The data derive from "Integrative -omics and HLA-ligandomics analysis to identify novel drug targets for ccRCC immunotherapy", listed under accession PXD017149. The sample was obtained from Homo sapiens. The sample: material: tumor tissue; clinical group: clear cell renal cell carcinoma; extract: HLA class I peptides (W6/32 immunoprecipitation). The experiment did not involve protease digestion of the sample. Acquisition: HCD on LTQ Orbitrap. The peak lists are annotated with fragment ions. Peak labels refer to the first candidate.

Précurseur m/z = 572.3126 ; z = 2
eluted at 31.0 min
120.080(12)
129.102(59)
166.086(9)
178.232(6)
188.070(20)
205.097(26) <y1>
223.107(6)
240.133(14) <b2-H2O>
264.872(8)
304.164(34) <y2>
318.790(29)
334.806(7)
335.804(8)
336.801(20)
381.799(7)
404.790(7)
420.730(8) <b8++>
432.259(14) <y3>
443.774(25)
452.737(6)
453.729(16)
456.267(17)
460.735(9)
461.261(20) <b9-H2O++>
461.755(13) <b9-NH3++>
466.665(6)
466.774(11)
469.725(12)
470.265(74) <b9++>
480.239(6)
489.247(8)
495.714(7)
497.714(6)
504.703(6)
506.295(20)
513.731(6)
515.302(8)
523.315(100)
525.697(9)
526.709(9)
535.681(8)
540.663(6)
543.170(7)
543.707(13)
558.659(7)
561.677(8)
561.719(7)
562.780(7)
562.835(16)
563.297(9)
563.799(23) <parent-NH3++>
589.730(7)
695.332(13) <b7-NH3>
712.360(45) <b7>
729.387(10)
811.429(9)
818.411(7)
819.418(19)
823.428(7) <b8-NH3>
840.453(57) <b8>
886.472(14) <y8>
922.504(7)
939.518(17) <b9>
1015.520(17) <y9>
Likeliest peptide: KESNGPVKVW, 99%
Formula: C52H82N14O15; Calculated monoisotopic mass: 1142.6084 Da; Error: +2.0 ppm; Explained intensity: 39%; From protein: Superoxide dismutase [Cu-Zn] (SOD1, P00441); Taxon: Homo sapiens; Order not fixed by the main ion series: S3-V7